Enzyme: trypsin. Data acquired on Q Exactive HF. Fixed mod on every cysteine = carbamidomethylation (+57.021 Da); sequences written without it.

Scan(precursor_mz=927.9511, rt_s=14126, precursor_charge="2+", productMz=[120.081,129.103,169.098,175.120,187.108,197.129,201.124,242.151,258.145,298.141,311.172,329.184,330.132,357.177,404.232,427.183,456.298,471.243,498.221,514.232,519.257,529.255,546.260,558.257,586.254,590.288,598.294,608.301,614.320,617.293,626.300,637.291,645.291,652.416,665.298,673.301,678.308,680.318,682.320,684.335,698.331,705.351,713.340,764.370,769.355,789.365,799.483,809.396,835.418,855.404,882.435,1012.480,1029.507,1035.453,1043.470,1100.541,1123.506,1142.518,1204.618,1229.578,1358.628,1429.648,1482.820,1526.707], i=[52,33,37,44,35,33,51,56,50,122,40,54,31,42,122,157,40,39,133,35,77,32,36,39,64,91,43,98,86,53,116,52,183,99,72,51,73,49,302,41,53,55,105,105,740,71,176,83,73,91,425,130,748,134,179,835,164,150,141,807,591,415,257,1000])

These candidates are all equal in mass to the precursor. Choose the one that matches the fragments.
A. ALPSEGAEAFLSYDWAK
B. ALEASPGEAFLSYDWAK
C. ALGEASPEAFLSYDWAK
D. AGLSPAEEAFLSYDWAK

Best fit: D

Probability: 0.99
Ion assignments: {"120.081": "F immonium", "129.103": "y1-H2O", "169.098": "internal PA", "201.124": "y2-NH3", "242.151": "b3", "258.145": "internal GLS", "298.141": "internal PAE", "311.172": "b4-H2O", "329.184": "b4", "330.132": "internal AEE", "404.232": "y3", "427.183": "internal PAEE", "498.221": "internal PAEEA", "519.257": "y4", "608.301": "b7-H2O", "645.291": "internal PAEEAF", "665.298": "y5-NH3", "682.320": "y5", "769.355": "y6", "855.404": "y15-NH3++", "882.435": "y7", "1012.480": "y8-NH3", "1029.507": "y8", "1100.541": "y9", "1229.578": "y10", "1358.628": "y11", "1429.648": "y12", "1526.707": "y13"}